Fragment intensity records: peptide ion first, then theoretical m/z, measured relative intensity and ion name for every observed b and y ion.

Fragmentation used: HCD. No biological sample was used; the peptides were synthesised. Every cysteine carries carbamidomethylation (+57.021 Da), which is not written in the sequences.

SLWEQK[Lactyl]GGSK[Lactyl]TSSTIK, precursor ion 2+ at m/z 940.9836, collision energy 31
mz 147.113, rel 186, label y1
mz 201.123, rel 161, label b2
mz 260.197, rel 77, label y2
mz 361.245, rel 99, label y3
mz 387.203, rel 274, label b3
mz 448.277, rel 130, label y4
mz 516.245, rel 189, label b4
mz 523.251, rel 1, label b9++
mz 535.309, rel 231, label y5
mz 619.335, rel 48, label y11++
mz 623.309, rel 19, label b10++
mz 636.356, rel 230, label y6
mz 644.304, rel 155, label b5
mz 673.833, rel 1, label b11++
mz 683.365, rel 73, label y12++
mz 747.886, rel 11, label y13++
mz 836.472, rel 122, label y7
mz 840.926, rel 35, label y14++
mz 844.420, rel 113, label b6
mz 897.468, rel 8, label y15++
mz 901.441, rel 30, label b7
mz 923.504, rel 146, label y8
mz 958.463, rel 8, label b8
mz 980.526, rel 216, label y9
mz 1037.547, rel 999, label y10
mz 1045.495, rel 9, label b9
mz 1237.663, rel 364, label y11
mz 1245.611, rel 1, label b10
mz 1346.659, rel 10, label b11
mz 1365.722, rel 149, label y12
mz 1433.691, rel 3, label b12
mz 1494.765, rel 129, label y13
mz 1621.770, rel 1, label b14
mz 1680.844, rel 23, label y14
mz 1734.854, rel 1, label b15

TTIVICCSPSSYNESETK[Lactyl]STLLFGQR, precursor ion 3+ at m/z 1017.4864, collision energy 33
mz 175.119, rel 552, label y1
mz 203.103, rel 130, label b2
mz 316.187, rel 265, label b3
mz 360.199, rel 648, label y3
mz 415.255, rel 314, label b4
mz 507.267, rel 540, label y4
mz 528.339, rel 78, label b5
mz 620.352, rel 528, label y5
mz 733.436, rel 330, label y6
mz 834.483, rel 280, label y7
mz 921.515, rel 999, label y8
mz 966.471, rel 106, label y16++
mz 1121.631, rel 348, label y9
mz 1222.679, rel 252, label y10
mz 1351.722, rel 108, label y11
mz 1438.754, rel 184, label y12

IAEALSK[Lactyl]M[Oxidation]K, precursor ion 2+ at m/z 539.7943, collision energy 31
mz 147.113, rel 770, label y1
mz 185.128, rel 999, label b2
mz 291.152, rel 70, label y4++
mz 294.148, rel 293, label y2
mz 314.171, rel 97, label b3
mz 347.694, rel 120, label y5++
mz 383.212, rel 174, label y6++
mz 385.208, rel 229, label b4
mz 447.734, rel 143, label y7++
mz 498.292, rel 26, label b5
mz 581.296, rel 500, label y4
mz 694.380, rel 705, label y5
mz 765.417, rel 506, label y6
mz 894.460, rel 753, label y7
mz 932.476, rel 304, label b8
mz 965.497, rel 860, label y8

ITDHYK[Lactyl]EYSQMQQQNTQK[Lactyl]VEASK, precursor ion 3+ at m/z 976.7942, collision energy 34
mz 147.113, rel 323, label y1
mz 234.145, rel 621, label y2
mz 305.182, rel 306, label y3
mz 434.225, rel 424, label y4
mz 467.225, rel 400, label b4
mz 533.293, rel 285, label y5
mz 605.275, rel 242, label b9++
mz 630.288, rel 417, label b5
mz 830.404, rel 502, label b6
mz 959.447, rel 999, label b7
mz 962.515, rel 238, label y8
mz 1076.558, rel 323, label y9
mz 1122.510, rel 470, label b8
mz 1337.601, rel 205, label b10

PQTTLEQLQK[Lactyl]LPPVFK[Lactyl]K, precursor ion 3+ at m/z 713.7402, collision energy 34
mz 147.113, rel 98, label y1
mz 226.119, rel 132, label b2
mz 327.166, rel 71, label b3
mz 345.713, rel 40, label y5++
mz 347.229, rel 63, label y2
mz 394.239, rel 154, label y6++
mz 428.214, rel 45, label b4
mz 494.297, rel 76, label y3
mz 541.298, rel 48, label b5
mz 593.366, rel 36, label y4
mz 620.333, rel 102, label b10++
mz 670.341, rel 74, label b6
mz 690.419, rel 177, label y5
mz 787.471, rel 999, label y6
mz 798.399, rel 108, label b7
mz 900.555, rel 115, label y7
mz 911.483, rel 61, label b8
mz 1039.542, rel 106, label b9
mz 1100.671, rel 54, label y8
mz 1239.658, rel 37, label b10

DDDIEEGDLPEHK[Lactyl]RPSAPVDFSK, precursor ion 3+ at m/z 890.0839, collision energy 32
mz 147.113, rel 32, label y1
mz 231.061, rel 41, label b2
mz 234.145, rel 15, label y2
mz 346.088, rel 143, label b3
mz 381.213, rel 33, label y3
mz 459.172, rel 24, label b4
mz 496.240, rel 14, label y4
mz 552.296, rel 2, label y10++
mz 588.215, rel 23, label b5
mz 692.361, rel 9, label y6
mz 717.257, rel 3, label b6
mz 763.398, rel 4, label y7
mz 774.279, rel 3, label b7
mz 783.334, rel 2, label b13++
mz 785.405, rel 9, label y13++
mz 833.931, rel 46, label y14++
mz 889.306, rel 1, label b8
mz 890.473, rel 999, label y15++
mz 947.483, rel 11, label y9
mz 947.987, rel 17, label y16++
mz 953.427, rel 1, label b16++
mz 976.497, rel 23, label y17++
mz 1002.390, rel 2, label b9
mz 1041.019, rel 40, label y18++
mz 1087.006, rel 5, label b19++
mz 1099.443, rel 2, label b10
mz 1103.584, rel 2, label y10
mz 1105.540, rel 46, label y19++
mz 1144.519, rel 6, label b20++
mz 1218.053, rel 1, label b21++
mz 1219.595, rel 3, label y21++
mz 1303.700, rel 2, label y11
mz 1440.759, rel 5, label y12
mz 1565.660, rel 1, label b13
mz 1666.855, rel 1, label y14
mz 1818.814, rel 1, label b15

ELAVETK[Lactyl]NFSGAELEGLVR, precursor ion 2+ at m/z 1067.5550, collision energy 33
mz 175.119, rel 551, label y1
mz 243.134, rel 683, label b2
mz 274.187, rel 154, label y2
mz 314.171, rel 632, label b3
mz 387.271, rel 55, label y3
mz 413.239, rel 127, label b4
mz 444.293, rel 700, label y4
mz 573.336, rel 144, label y5
mz 686.420, rel 332, label y6
mz 815.462, rel 164, label y7
mz 886.499, rel 130, label y8
mz 943.521, rel 595, label y9
mz 1030.553, rel 893, label y10
mz 1177.621, rel 622, label y11
mz 1291.664, rel 999, label y12
mz 1491.780, rel 400, label y13
mz 1592.828, rel 467, label y14
mz 1721.870, rel 373, label y15
mz 1820.939, rel 58, label y16

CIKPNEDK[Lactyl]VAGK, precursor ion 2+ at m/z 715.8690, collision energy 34
mz 147.113, rel 130, label y1
mz 204.134, rel 251, label y2
mz 275.171, rel 361, label y3
mz 374.240, rel 74, label y4
mz 515.264, rel 50, label y9++
mz 574.356, rel 124, label y5
mz 579.312, rel 215, label y10++
mz 689.383, rel 67, label y6
mz 818.425, rel 34, label y7
mz 932.468, rel 68, label y8
mz 1029.521, rel 999, label y9
mz 1157.616, rel 189, label y10
mz 1284.625, rel 47, label b11

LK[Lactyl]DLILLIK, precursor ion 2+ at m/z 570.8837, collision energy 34
mz 147.113, rel 475, label y1
mz 260.197, rel 317, label y2
mz 314.207, rel 359, label b2
mz 373.281, rel 207, label y3
mz 429.234, rel 410, label b3
mz 486.365, rel 323, label y4
mz 514.342, rel 115, label y8++
mz 542.318, rel 287, label b4
mz 599.449, rel 178, label y5
mz 655.403, rel 345, label b5
mz 712.533, rel 172, label y6
mz 768.487, rel 249, label b6
mz 827.560, rel 999, label y7
mz 1027.676, rel 538, label y8

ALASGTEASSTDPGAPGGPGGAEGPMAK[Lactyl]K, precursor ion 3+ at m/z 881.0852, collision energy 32
mz 147.113, rel 141, label y1
mz 185.128, rel 112, label b2
mz 256.166, rel 32, label b3
mz 343.198, rel 88, label b4
mz 347.229, rel 89, label y2
mz 418.266, rel 59, label y3
mz 452.234, rel 41, label y8++
mz 501.267, rel 12, label b6
mz 549.307, rel 12, label y4
mz 557.782, rel 325, label y11++
mz 586.292, rel 188, label y12++
mz 630.309, rel 47, label b7
mz 646.359, rel 53, label y5
mz 663.330, rel 999, label y14++
mz 698.848, rel 16, label y15++
mz 703.381, rel 238, label y6
mz 727.359, rel 9, label y16++
mz 775.885, rel 55, label y17++
mz 788.378, rel 34, label b9
mz 832.423, rel 141, label y7
mz 875.411, rel 8, label b10
mz 903.460, rel 96, label y8
mz 960.482, rel 73, label y9
mz 976.458, rel 5, label b11
mz 1006.473, rel 22, label y22++
mz 1017.503, rel 73, label y10
mz 1091.485, rel 188, label b12
mz 1114.556, rel 166, label y11
mz 1171.578, rel 66, label y12
mz 1228.599, rel 81, label y13
mz 1245.559, rel 13, label b14
mz 1316.596, rel 140, label b15
mz 1325.652, rel 290, label y14

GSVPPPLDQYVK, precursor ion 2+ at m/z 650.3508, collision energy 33
mz 145.061, rel 10, label b2
mz 147.113, rel 149, label y1
mz 244.129, rel 21, label b3
mz 246.181, rel 33, label y2
mz 341.182, rel 24, label b4
mz 409.245, rel 16, label y3
mz 431.737, rel 197, label y7++
mz 480.263, rel 999, label y8++
mz 528.790, rel 754, label y9++
mz 537.303, rel 91, label y4
mz 652.330, rel 60, label y5
mz 765.414, rel 63, label y6
mz 862.467, rel 519, label y7
mz 891.457, rel 26, label b9
mz 959.520, rel 571, label y8
mz 1056.572, rel 430, label y9

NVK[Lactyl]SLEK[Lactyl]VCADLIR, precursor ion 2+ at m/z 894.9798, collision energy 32
mz 175.119, rel 419, label y1
mz 214.119, rel 341, label b2
mz 288.203, rel 132, label y2
mz 401.287, rel 361, label y3
mz 414.235, rel 999, label b3
mz 501.267, rel 147, label b4
mz 516.314, rel 196, label y4
mz 587.351, rel 198, label y5
mz 614.351, rel 113, label b5
mz 644.850, rel 2, label y10++
mz 743.393, rel 95, label b6
mz 807.924, rel 18, label b13++
mz 943.509, rel 67, label b7
mz 1042.578, rel 37, label b8
mz 1046.566, rel 5, label y8
mz 1175.609, rel 3, label y9
mz 1375.725, rel 3, label y11
mz 1614.841, rel 11, label b13
mz 1674.909, rel 2, label y13

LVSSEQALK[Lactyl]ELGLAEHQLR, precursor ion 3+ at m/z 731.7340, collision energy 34
mz 175.119, rel 610, label y1
mz 213.160, rel 572, label b2
mz 288.203, rel 89, label y2
mz 300.192, rel 170, label b3
mz 377.204, rel 88, label y6++
mz 416.262, rel 209, label y3
mz 462.257, rel 82, label y8++
mz 553.320, rel 384, label y4
mz 682.363, rel 187, label y5
mz 683.378, rel 229, label y11++
mz 739.920, rel 221, label y12++
mz 753.400, rel 548, label y6
mz 775.438, rel 99, label y13++
mz 866.484, rel 228, label y7
mz 923.506, rel 999, label y8
mz 947.505, rel 127, label y16++
mz 991.021, rel 350, label y17++
mz 1036.590, rel 574, label y9
mz 1165.632, rel 819, label y10
mz 1365.749, rel 556, label y11
mz 1478.833, rel 284, label y12
mz 1549.870, rel 142, label y13